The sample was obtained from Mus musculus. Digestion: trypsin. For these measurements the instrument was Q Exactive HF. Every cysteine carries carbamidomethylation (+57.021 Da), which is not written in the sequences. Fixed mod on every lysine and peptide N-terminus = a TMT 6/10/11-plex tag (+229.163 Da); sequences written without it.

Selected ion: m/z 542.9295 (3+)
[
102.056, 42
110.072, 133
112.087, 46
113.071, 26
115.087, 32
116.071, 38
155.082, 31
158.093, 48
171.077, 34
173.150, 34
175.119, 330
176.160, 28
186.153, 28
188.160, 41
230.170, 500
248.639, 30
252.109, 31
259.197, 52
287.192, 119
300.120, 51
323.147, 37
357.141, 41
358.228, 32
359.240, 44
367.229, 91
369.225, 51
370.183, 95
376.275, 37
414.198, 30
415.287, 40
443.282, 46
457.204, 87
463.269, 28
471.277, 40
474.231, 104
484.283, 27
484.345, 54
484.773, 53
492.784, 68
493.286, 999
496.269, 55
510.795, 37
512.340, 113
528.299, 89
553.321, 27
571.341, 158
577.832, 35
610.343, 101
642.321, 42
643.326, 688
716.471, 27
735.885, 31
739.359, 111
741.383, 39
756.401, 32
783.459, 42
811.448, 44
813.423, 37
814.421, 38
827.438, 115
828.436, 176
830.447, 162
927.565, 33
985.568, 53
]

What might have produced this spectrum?
HEAGDM(ox)MGGHAIR
Posterior probability: 0.95

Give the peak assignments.
imm(E)	102.056
imm(H)	110.072
imm(R-NH3)	112.087
y_1-NH3	158.093
y_1	175.119
intact tag	230.170
b_2^2	248.639
y_3	359.240
b_1	367.229
b_5^2	370.183
b_2	496.269
y_5	553.321
y_6	610.343
b_5	739.359
y_7	741.383

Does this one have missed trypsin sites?
Missed sites: 0.

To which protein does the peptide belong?
Cathepsin B (Ctsb, P10605), residues 269 to 281.